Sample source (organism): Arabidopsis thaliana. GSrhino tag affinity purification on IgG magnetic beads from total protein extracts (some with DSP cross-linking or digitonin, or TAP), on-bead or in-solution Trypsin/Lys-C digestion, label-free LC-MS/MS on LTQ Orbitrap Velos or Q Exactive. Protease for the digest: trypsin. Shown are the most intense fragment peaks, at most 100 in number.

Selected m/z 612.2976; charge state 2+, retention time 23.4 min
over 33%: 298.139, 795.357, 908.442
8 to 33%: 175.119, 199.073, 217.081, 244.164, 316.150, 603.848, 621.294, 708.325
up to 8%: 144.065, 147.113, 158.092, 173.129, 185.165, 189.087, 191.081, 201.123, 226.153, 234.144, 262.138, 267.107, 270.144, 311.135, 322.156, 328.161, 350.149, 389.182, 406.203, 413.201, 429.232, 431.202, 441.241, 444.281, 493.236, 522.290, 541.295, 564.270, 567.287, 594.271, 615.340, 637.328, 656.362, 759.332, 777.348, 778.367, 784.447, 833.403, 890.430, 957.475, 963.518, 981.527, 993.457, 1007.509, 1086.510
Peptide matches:
#1 DTVISSGASSSGR (high)
Chemical formula: C47H82N16O22; Calculated mass: 1222.5790 Da; Precursor error: +1.4 ppm; Intensity explained: 73%; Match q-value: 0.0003; Source protein: (thale cress) hypothetical protein (At5g18540, A0A178ULJ7); Observed mass: 1222.581 Da
Annotation: 158.09 [y1-NH3] | 173.13 [internal-TV-CO] | 175.12 [y1] | 189.09 [a2] | 199.07 [b2-H2O] | 201.12 [internal-TV] | 217.08 [b2] | 298.14 [b3-H2O] | 316.15 [b3] | 406.20 [y4] | 429.23 [b4] | 493.24 [y5] | 564.27 [y6] | 621.29 [y7] | 708.33 [y8] | 777.35 [y9-H2O] | 795.36 [y9] | 890.43 [y10-H2O] | 908.44 [y10] | 1007.51 [y11]